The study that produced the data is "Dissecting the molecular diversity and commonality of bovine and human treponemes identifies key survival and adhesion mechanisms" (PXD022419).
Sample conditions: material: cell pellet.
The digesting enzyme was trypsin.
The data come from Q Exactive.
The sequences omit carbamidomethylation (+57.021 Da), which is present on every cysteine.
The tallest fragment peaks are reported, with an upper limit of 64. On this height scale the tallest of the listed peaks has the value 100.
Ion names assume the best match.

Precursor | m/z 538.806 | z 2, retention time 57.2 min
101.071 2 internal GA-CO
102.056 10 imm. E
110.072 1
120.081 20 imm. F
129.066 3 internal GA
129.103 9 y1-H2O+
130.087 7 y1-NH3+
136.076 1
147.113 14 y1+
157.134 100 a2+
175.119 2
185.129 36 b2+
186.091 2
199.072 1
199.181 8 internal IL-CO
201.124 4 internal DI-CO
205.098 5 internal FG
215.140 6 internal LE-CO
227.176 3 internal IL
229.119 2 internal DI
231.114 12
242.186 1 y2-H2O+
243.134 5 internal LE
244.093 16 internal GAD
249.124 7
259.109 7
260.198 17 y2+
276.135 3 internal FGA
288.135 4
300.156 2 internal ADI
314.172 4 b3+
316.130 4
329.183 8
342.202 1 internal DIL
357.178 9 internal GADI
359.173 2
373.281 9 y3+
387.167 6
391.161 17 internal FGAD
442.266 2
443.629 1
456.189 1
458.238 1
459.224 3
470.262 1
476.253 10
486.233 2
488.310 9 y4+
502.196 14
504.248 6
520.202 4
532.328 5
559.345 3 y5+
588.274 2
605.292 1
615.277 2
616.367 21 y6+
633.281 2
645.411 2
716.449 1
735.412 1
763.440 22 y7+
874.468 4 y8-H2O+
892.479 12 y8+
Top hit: ALEFGADILK
P(correct): 99%
Close rivals: none found
Formula: C50H81N11O15
Calculated mass: 1075.5914 Da
Bonds covered: 8 of 9
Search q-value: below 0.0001
Neutral mass: 1075.597 Da